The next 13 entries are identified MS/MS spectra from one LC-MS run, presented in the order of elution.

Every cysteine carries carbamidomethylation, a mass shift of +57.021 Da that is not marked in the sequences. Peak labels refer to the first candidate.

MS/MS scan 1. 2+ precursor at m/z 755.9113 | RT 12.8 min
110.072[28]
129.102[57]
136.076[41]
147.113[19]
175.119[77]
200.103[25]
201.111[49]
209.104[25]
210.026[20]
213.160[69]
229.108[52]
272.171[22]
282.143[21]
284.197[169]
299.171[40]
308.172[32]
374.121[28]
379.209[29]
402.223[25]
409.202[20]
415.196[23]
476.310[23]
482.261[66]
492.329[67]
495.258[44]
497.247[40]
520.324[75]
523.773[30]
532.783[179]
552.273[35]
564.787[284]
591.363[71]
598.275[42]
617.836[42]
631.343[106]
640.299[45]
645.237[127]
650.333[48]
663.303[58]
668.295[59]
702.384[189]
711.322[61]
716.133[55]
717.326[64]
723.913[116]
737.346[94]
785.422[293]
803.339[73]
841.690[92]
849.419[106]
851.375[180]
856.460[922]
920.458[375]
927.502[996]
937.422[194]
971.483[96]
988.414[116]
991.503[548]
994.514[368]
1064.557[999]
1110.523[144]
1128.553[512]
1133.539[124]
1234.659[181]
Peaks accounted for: 175.119 y1, 631.343 y7, 702.384 y8, 849.419 y9, 920.458 y10, 991.503 y11, 1128.553 y12, 564.787 y12^2, 213.160 b2, 284.197 b3, 520.324 b5, 591.363 b6, 994.514 b11, 785.422 y9-CH4SO, 856.460 y10-CH4SO, 927.502 y11-CH4SO, 1064.557 y12-CH4SO, 532.783 y12-CH4SO^2, 1234.659 y14-CH4SO, 492.329 a5, 723.913 prec-CH4SO^2, 308.172 int. AVH, 379.209 int. AVHA, 110.072 immonium H
Proposed peptide: VIAVHAAM(+15.99)AGGTGLAR [0.99]
Mass error: -0.4 ppm
Precursor neutral mass: 1509.808 Da

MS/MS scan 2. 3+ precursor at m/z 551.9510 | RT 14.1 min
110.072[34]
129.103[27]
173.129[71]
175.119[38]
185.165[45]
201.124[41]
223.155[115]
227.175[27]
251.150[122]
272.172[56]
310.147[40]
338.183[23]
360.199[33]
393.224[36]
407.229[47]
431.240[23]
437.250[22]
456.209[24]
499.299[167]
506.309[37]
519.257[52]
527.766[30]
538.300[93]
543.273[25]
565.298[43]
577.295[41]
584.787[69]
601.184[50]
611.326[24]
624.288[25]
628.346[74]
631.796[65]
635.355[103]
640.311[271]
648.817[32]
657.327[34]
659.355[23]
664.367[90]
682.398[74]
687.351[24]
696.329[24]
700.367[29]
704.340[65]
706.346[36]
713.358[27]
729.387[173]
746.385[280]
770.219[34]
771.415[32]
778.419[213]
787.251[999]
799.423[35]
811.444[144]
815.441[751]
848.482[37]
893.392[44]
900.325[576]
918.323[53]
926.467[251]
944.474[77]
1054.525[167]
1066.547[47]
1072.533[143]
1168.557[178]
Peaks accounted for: 175.119 y1, 272.172 y2, 499.299 y4, 628.346 y5, 729.387 y6, 393.224 b4, 506.309 b5, 778.419 b9, 926.467 y9-CH4SO, 129.103 a2, 110.072 immonium H
Proposed peptide: GVVHITGGGM(+15.99)TENIPR [0.90]
Mass error: +0.4 ppm
Precursor neutral mass: 1652.831 Da

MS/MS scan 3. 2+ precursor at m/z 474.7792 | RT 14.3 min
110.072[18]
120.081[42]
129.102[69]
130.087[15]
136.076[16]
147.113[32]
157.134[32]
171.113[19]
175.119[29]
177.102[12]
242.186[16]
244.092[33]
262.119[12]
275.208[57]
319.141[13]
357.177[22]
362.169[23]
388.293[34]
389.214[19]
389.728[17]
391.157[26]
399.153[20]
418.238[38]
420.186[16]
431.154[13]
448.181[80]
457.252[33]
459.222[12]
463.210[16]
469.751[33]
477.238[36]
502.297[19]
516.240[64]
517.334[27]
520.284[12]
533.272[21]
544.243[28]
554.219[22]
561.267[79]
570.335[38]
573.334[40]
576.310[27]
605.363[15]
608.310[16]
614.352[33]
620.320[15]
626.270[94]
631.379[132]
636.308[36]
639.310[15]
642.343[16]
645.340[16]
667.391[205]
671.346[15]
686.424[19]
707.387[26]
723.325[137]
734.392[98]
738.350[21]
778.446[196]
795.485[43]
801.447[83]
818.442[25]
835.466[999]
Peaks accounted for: 147.113 y1, 275.208 y2, 388.293 y3, 517.334 y4, 631.379 y5, 778.446 y6, 389.728 y6^2, 835.466 y7, 418.238 y7^2, 171.113 b2, 561.267 b5, 129.102 y1-H2O, 130.087 y1-NH3, 614.352 y5-NH3, 818.442 y7-NH3, 544.243 b5-NH3, 533.272 a5, 242.186 int. LK, 244.092 int. NE, 262.119 int. FN, 319.141 int. GFN, 357.177 int. NEL, 448.181 int. GFNE, 120.081 immonium F
Proposed peptide: IGFNELKK [0.99]
Mass error: -0.2 ppm
Precursor neutral mass: 947.544 Da

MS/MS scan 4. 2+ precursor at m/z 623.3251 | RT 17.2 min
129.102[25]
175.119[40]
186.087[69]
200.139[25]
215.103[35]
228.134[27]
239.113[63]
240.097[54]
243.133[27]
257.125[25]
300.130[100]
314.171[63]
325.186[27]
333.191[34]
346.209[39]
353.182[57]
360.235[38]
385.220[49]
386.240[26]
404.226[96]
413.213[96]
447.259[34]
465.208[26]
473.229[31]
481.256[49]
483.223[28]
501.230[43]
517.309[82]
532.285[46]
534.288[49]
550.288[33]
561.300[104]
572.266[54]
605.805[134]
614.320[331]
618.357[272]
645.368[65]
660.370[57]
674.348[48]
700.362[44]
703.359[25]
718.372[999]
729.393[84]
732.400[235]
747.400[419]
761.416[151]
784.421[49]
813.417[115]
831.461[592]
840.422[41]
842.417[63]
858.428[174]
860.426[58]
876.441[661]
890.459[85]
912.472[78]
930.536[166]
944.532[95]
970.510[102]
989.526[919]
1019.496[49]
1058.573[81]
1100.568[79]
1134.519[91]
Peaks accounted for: 175.119 y1, 333.191 y3, 404.226 y4, 517.309 y5, 618.357 y6, 747.400 y7, 876.441 y8, 989.526 y9, 257.125 b2, 729.393 y7-H2O, 858.428 y8-H2O, 1100.568 y10-NH3, 550.288 y10-H2O^2, 239.113 b2-H2O, 240.097 b2-NH3, 353.182 b3-NH3, 614.320 prec-H2O^2, 243.133 int. LE
Proposed peptide: QQLEETLASAR [0.99]
Mass error: -0.3 ppm
Precursor neutral mass: 1244.636 Da

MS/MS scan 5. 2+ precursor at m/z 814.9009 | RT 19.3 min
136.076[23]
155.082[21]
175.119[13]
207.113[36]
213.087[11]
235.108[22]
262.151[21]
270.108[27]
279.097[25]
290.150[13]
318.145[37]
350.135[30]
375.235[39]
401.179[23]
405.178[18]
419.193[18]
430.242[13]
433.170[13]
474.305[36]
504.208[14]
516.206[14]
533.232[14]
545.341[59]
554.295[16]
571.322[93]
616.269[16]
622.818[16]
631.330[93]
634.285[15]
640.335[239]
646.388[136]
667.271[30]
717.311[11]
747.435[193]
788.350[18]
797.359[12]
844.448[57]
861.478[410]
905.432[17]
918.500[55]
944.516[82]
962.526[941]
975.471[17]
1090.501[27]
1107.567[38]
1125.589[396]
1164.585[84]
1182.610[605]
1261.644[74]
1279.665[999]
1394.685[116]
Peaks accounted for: 175.119 y1, 262.151 y2, 375.235 y3, 474.305 y4, 545.341 y5, 646.388 y6, 747.435 y7, 861.478 y8, 962.526 y9, 1125.589 y10, 1182.610 y11, 1279.665 y12, 640.335 y12^2, 1394.685 y13, 235.108 b2, 350.135 b3, 504.208 b5, 667.271 b6, 844.448 y8-NH3, 944.516 y9-H2O, 554.295 y10-H2O^2, 1261.644 y12-H2O, 631.330 y12-H2O^2, 207.113 a2, 155.082 int. PG, 213.087 int. DP, 270.108 int. DPG, 279.097 int. YD, 318.145 int. PGY, 419.193 int. PGYT, 433.170 int. YDPG, 533.232 int. PGYTN, 634.285 int. PGYTNT, 136.076 immonium Y
Proposed peptide: AYDPGYTNTTAVISR [0.99]
Mass error: +1.9 ppm
Precursor neutral mass: 1627.787 Da

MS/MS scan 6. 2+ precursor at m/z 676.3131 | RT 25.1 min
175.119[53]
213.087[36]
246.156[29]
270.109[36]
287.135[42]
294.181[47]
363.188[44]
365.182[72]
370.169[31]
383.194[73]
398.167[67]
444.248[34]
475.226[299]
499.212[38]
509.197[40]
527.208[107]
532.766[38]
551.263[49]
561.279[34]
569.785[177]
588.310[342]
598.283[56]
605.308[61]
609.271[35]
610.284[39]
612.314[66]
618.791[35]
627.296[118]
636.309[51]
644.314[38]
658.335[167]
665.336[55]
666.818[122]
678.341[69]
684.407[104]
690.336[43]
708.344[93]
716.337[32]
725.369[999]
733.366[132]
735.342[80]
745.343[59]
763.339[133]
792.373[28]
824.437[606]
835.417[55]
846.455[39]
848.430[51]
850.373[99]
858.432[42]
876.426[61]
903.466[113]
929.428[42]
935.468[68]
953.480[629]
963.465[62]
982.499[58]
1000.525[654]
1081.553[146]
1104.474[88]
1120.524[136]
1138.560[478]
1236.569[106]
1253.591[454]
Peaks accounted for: 175.119 y1, 605.308 y5, 733.366 y6, 846.455 y7, 903.466 y8, 1000.525 y9, 287.135 y2-NH3, 716.337 y6-NH3, 644.314 prec-CH4SO^2
Proposed peptide: GM(+15.99)M(+15.99)PGIQGMLER [0.90]
Mass error: +1.7 ppm
Precursor neutral mass: 1350.612 Da

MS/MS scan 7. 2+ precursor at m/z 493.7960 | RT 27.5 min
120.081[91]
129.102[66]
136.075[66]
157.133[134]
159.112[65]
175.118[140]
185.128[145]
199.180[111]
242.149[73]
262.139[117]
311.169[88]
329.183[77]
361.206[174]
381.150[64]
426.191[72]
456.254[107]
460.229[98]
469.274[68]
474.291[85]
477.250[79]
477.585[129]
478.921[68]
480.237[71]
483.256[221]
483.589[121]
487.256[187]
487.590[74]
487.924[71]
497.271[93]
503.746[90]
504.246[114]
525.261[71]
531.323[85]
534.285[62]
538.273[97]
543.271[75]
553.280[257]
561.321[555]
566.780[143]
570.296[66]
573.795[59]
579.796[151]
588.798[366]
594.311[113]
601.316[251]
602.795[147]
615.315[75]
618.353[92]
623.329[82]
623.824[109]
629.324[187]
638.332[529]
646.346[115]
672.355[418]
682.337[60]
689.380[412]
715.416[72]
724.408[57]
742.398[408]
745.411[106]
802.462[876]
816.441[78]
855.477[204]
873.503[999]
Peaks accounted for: 262.139 y2, 361.206 y3, 474.291 y4, 561.321 y5, 689.380 y6, 802.462 y7, 873.503 y8, 185.128 b2, 129.102 y1-H2O, 672.355 y6-NH3, 157.133 a2, 311.169 int. LQS-H2O, 329.183 int. LQS
Proposed peptide: IALQSLVDK [0.99]
Mass error: -3.4 ppm
Precursor neutral mass: 985.577 Da

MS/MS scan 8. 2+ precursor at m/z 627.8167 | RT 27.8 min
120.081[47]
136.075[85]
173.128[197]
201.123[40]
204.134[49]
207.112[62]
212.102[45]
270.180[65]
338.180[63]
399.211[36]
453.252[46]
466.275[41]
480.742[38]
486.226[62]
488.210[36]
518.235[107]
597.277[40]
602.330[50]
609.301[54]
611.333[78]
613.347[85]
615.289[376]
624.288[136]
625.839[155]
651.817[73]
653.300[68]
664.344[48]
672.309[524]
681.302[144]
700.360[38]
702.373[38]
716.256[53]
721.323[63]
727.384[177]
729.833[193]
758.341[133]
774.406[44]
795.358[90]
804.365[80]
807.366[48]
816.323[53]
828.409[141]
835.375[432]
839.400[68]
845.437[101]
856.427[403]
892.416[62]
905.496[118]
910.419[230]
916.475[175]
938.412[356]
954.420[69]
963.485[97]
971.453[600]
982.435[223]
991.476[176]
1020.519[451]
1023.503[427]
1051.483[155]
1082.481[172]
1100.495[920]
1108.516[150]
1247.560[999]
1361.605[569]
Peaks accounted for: 204.134 y2, 602.330 y6, 905.496 y8, 453.252 y8^2, 1020.519 y9, 653.300 b5, 807.366 b7, 938.412 b8, 1051.483 b9, 1108.516 b10, 207.112 a2, 910.419 a8, 1023.503 a9, 120.081 immonium F
Proposed peptide: SFDFRPGMIGK [0.90]
Mass error: -3.1 ppm
Precursor neutral mass: 1253.619 Da

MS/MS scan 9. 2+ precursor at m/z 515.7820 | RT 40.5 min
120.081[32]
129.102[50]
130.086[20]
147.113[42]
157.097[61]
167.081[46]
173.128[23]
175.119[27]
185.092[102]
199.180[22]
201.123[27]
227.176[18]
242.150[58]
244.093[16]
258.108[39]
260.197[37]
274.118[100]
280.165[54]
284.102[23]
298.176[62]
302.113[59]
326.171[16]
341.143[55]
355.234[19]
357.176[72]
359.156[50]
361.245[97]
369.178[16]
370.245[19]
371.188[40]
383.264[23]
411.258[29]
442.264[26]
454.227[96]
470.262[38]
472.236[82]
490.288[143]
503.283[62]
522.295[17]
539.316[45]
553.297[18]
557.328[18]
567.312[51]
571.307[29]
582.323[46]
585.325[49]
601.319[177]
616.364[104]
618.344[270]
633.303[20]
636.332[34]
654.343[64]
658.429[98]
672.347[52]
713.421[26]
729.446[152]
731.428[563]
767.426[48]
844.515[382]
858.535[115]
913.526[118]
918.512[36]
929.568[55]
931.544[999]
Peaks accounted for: 147.113 y1, 260.197 y2, 503.283 y4, 616.364 y5, 729.446 y6, 302.113 b2, 129.102 y1-H2O, 130.086 y1-NH3, 370.245 y3-H2O, 284.102 b2-H2O, 274.118 a2
Proposed peptide: DWIIDQIK [0.90]
Mass error: -0.0 ppm
Precursor neutral mass: 1029.549 Da

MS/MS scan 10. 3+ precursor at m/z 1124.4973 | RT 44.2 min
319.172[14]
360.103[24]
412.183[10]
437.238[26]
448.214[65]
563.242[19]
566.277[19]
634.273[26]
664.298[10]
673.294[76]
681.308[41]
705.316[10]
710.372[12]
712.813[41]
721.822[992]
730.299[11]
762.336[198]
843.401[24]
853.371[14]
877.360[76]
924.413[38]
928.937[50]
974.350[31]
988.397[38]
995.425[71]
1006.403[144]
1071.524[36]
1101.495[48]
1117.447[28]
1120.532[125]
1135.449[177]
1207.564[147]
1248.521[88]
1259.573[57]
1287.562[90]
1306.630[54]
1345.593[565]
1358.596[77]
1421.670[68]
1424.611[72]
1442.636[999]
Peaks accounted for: 319.172 y3, 448.214 y4, 563.242 y5, 634.273 y6, 705.316 y7, 762.336 y8, 877.360 y9, 1006.403 y10, 1135.449 y11, 1248.521 y12, 1345.593 y13, 673.294 y13^2, 1442.636 y14, 721.822 y14^2, 843.401 b8, 1101.495 b10, 1287.562 b12, 1358.596 b13, 988.397 y10-H2O, 1117.447 y11-H2O, 664.298 y13-H2O^2, 1424.611 y14-H2O, 712.813 y14-H2O^2, 710.372 b7-H2O, 360.103 int. DED, 437.238 int. PPLE, 566.277 int. PPLEE, 681.308 int. PPLEED
Proposed peptide: LGLSIDEDEEGEAVDEDLPPLEEDGAADEGSR [0.99]
Mass error: +0.1 ppm
Precursor neutral mass: 3370.470 Da

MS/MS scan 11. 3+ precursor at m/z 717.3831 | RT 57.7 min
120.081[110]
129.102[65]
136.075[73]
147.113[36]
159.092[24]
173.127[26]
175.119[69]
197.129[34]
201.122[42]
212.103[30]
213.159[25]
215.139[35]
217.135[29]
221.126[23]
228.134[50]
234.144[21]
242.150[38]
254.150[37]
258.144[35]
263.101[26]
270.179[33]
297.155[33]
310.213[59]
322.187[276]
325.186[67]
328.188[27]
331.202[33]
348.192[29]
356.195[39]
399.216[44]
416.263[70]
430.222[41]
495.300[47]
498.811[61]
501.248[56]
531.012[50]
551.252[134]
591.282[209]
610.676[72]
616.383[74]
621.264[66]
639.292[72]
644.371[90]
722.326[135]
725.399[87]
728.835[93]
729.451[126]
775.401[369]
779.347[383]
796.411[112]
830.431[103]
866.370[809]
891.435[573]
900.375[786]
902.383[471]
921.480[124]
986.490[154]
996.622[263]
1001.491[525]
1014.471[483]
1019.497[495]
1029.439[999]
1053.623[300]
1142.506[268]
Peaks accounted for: 175.119 y1, 322.187 y2, 591.282 y5, 722.326 y6, 779.347 y7, 866.370 y8, 1029.439 y9, 215.139 b2, 197.129 b2-H2O, 310.213 b3-H2O, 325.186 int. PNI, 120.081 immonium F, 136.075 immonium Y
Proposed peptide: ITLVSPNIGLIYSGMGPDFR [0.90]
Mass error: +1.5 ppm
Precursor neutral mass: 2149.127 Da

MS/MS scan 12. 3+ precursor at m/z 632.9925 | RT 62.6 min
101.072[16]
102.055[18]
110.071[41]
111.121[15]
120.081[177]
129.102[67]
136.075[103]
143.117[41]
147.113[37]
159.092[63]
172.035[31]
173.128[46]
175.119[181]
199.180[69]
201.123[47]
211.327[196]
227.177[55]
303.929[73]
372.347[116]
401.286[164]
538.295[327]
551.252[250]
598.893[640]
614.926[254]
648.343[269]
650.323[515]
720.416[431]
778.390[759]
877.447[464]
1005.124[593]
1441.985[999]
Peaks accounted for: 175.119 y1, 401.286 y3, 778.390 y6, 877.447 y7, 551.252 b6, 650.323 b7, 101.072 immonium Q, 102.055 immonium E, 110.071 immonium H
Proposed peptide: GGAHVEVLQEVMMDILR [0.90]
Mass error: -2.1 ppm
Precursor neutral mass: 1895.956 Da

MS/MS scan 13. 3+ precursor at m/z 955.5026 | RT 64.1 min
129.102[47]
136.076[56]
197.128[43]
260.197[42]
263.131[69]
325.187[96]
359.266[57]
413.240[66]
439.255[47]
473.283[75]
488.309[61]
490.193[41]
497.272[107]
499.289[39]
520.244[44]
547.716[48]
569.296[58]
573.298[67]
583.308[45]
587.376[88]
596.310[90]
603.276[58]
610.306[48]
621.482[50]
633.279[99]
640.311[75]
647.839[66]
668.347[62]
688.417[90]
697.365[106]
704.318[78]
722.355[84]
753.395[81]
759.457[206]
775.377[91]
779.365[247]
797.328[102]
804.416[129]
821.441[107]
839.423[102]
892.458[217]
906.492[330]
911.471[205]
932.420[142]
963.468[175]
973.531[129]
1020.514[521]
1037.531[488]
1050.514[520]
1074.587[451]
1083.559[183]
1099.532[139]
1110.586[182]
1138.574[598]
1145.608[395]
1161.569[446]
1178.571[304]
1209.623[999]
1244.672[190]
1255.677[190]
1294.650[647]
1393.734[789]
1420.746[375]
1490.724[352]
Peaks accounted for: 260.197 y2, 359.266 y3, 488.309 y4, 587.376 y5, 688.417 y6, 759.457 y7, 906.492 y8, 1037.531 y9, 1138.574 y10, 1209.623 y11, 497.272 b5, 821.441 b8, 647.839 b13^2, 1393.734 b14, 697.365 b14^2, 129.102 y1-H2O, 973.531 y9-CH4SO, 1020.514 y9-NH3, 1074.587 y10-CH4SO, 596.310 y11-H2O^2, 804.416 b8-NH3, 1294.650 b25-NH3^2, 197.128 int. PV, 325.187 int. PIN, 573.298 int. PFTAGV, 136.076 immonium Y
Proposed peptide: GDKPVPINPFTAGVYVATMM(+15.99)ATVEVLK [0.98]
Mass error: -0.1 ppm
Precursor neutral mass: 2863.486 Da

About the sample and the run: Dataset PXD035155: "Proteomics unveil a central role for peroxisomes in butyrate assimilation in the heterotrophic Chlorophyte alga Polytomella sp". This sample is of Polytomella sp. SAG 198.80 origin. Conditions of this sample: strain: SAG 198.80; material: cells; medium: HBP medium with butyrate (1 gC/L); time: exponential growth phase. Digestion was done with trypsin. Instrument for these spectra: Q Exactive HF.